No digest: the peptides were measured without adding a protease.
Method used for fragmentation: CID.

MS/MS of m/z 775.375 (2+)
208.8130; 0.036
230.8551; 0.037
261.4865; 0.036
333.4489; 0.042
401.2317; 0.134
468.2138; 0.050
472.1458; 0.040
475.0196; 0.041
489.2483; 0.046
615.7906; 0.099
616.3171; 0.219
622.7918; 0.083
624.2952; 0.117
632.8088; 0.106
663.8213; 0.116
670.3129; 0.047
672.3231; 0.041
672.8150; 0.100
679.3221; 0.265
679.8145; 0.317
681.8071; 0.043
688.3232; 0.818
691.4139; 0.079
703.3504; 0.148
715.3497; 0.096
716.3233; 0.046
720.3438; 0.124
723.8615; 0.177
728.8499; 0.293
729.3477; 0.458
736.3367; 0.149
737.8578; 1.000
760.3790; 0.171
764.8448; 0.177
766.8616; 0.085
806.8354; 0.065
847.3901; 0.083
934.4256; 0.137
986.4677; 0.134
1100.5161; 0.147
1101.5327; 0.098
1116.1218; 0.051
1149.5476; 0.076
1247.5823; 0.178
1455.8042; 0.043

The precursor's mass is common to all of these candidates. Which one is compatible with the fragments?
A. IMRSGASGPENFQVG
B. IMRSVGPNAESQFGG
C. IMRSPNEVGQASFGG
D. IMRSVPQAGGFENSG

The answer is A, IMRSGASGPENFQVG.

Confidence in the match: 0.99
Explained peaks: [(401.2317, "b3"), (489.2483, "internal NFQV"), (616.3171, "b6"), (624.2952, "b12^2"), (679.3221, "b13-H2O^2"), (679.8145, "b13-NH3^2"), (688.3232, "b13^2"), (703.3504, "b7"), (728.8499, "b14-H2O^2"), (729.3477, "b14-NH3^2"), (737.8578, "b14^2"), (760.3790, "b8"), (766.8616, "prec-NH3^2"), (847.3901, "y8"), (934.4256, "y9"), (986.4677, "b10"), (1100.5161, "b11"), (1247.5823, "b12")]